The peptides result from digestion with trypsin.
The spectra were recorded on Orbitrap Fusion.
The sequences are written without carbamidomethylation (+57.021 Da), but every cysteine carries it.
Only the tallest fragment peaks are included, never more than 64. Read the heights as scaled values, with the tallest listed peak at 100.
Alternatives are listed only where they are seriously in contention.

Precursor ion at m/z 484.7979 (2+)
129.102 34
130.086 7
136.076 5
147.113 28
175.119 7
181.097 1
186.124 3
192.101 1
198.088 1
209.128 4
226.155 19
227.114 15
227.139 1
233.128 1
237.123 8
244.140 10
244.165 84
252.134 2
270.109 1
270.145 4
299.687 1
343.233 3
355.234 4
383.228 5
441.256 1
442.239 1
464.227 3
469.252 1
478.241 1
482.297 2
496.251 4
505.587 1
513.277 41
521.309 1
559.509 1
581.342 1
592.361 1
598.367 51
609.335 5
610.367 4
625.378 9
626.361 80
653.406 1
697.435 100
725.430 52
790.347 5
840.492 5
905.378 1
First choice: SRPTAIVPK
Confidence in the match: 0.99
Mods: none | Precursor mass error: -0.2 ppm | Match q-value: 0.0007 | Observed mass: 967.581 Da
Marked peaks: y1 = 147.113 | y2 = 244.165 | y3 = 343.233 | b2 = 244.140 | b4 = 442.239 | b5 = 513.277 | b6 = 626.361 | b7 = 725.430 | y1-H2O = 129.102 | y1-NH3 = 130.086 | y2-H2O = 226.155 | y2-NH3 = 227.139 | b2-NH3 = 227.114 | b5-NH3 = 496.251 | b6-NH3 = 609.335 | a6 = 598.367 | a7 = 697.435 | int PTA-H2O = 252.134 | int PTA = 270.145 | int PTAI = 383.228 | int PTAIV = 482.297